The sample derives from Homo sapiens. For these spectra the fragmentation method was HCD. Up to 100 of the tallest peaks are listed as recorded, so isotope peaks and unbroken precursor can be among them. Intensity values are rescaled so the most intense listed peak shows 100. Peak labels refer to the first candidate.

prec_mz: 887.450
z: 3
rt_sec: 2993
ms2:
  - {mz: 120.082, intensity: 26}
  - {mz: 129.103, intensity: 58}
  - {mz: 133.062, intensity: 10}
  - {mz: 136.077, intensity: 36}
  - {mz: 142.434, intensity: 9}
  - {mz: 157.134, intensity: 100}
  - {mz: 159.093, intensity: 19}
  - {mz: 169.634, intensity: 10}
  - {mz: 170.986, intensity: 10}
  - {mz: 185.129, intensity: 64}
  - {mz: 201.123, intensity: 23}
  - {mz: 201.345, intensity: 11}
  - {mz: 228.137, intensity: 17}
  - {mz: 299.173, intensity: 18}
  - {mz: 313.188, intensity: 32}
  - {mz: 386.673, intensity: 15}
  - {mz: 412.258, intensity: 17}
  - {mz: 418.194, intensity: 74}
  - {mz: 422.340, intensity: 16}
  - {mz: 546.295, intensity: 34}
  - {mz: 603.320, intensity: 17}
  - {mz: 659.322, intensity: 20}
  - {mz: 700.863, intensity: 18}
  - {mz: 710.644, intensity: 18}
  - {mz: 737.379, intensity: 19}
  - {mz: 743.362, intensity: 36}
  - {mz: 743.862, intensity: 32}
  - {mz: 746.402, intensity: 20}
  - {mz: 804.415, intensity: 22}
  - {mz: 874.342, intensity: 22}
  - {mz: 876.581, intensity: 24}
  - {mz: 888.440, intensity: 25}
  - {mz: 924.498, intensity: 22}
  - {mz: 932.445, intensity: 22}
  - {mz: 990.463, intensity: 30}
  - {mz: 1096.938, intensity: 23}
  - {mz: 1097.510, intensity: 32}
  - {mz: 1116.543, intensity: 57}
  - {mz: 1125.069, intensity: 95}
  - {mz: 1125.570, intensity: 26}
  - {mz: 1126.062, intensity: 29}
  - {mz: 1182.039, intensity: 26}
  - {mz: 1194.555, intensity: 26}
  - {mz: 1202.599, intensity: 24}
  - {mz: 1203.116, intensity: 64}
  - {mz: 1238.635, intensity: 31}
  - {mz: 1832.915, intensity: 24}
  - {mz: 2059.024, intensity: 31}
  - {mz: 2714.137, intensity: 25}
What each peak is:
* 133.062 = y(1)
* 418.194 = y(4)
* 546.295 = y(5)
* 932.445 = y(8)
* 1125.069 = y(20)++
* 1203.116 = y(22)++
* 1238.635 = y(23)++
* 185.129 = b(2)
* 313.188 = b(4)
* 412.258 = b(5)
* 1116.543 = y(20)-NH3++
* 1194.555 = y(22)-NH3++
* 157.134 = a(2)
* 228.137 = internal AGV
* 120.082 = imm(F)
* 136.077 = imm(Y)
* 159.093 = imm(W)
* 1125.570 = y(20)++ M+1
* 1126.062 = y(20)++ M+2
Proposed sequence: AIAGVSGFGYDHLILN(+0.98)VEWAKPSTN (prob. 0.90)
Intensity explained: 53%
Measured neutral mass: 2659.328 Da